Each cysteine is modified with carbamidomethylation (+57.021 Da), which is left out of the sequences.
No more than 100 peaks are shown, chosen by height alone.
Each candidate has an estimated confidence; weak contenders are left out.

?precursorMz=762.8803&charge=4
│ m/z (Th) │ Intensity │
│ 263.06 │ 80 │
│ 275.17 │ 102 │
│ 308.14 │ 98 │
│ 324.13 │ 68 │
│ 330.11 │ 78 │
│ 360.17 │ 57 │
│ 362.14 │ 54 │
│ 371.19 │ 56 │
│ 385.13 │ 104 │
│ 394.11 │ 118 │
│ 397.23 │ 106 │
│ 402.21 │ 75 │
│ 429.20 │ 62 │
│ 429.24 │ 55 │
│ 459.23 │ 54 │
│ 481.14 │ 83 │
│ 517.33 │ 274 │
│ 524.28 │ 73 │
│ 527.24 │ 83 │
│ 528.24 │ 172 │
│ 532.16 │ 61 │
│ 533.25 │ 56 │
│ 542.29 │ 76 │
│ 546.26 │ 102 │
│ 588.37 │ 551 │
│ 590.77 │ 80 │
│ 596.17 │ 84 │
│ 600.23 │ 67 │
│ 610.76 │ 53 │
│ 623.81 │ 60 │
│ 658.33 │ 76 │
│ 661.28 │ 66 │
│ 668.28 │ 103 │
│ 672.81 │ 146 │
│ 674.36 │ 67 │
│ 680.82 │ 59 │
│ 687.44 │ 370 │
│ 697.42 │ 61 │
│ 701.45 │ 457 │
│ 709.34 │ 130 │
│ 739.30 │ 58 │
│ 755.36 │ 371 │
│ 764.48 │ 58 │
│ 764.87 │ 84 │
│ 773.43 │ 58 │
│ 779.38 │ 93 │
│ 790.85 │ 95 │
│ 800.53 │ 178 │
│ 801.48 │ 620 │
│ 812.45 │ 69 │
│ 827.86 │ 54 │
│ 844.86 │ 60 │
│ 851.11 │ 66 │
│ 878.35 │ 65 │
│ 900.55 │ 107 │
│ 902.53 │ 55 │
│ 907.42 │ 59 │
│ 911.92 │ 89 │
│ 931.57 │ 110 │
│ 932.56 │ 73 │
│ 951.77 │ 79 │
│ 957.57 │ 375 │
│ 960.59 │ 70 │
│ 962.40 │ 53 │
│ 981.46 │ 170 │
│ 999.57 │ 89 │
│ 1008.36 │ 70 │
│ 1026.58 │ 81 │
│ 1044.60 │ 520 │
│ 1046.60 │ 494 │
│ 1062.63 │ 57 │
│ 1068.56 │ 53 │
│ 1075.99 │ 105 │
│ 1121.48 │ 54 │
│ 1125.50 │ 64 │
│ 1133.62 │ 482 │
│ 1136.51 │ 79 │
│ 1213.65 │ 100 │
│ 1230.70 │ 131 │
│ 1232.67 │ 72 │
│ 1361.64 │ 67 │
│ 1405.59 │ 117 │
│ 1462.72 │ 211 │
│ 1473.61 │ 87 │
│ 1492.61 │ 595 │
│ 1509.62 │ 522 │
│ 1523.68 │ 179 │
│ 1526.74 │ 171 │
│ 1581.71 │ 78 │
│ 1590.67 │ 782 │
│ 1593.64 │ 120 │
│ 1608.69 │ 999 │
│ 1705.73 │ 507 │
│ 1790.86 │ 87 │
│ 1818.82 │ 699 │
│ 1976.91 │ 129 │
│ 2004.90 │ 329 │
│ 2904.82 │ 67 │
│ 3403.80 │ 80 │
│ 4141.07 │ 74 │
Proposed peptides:
1. SCHGWVLGEHGDSSVPIWSGVNVAGVTLK	high, 99%
PTMs: only the fixed ones
Precursor mass error: -0.1 ppm
Intensity explained: 46%
Backbone bonds with an ion: 14 of 28
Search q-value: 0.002
Source protein: L-lactate dehydrogenase C chain (Ldhc, P00342)
Observed mass: 3047.492 Da
Peptide ends: one end was not made by the enzyme
Fragment annotation:
517.33,y5
588.37,y6
687.44,y7
801.48,y8
900.55,y9
957.57,y10
1044.60,y11
1230.70,y12
385.13,b3
610.76,b11²⁺
668.28,b12²⁺
1509.62,b14
1608.69,b15
1705.73,b16
1818.82,b17
2004.90,b18
1026.58,y11-H2O
1213.65,y12-NH3
1590.67,b15-H2O
1976.91,a18
324.13,GEH internal

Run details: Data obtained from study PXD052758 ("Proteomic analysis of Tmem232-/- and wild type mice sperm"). Sample organism: Mus musculus. The study asks how loss of the transmembrane protein TMEM232 causes immotile, malformed sperm and male infertility in mice. Sperm from caudal epididymides of three Tmem232 knockout and three wild-type adult mice were compared by TMT-labelled quantitative proteomics. Sample details: material: sperm from caudal epididymis; time: 8 weeks old; multiplexed genotypes: Tmem232 knockout and wild type. Proteins were cut into peptides with trypsin. Which instrument? timsTOF Pro. Note that fragments of known charge are reported as if singly charged.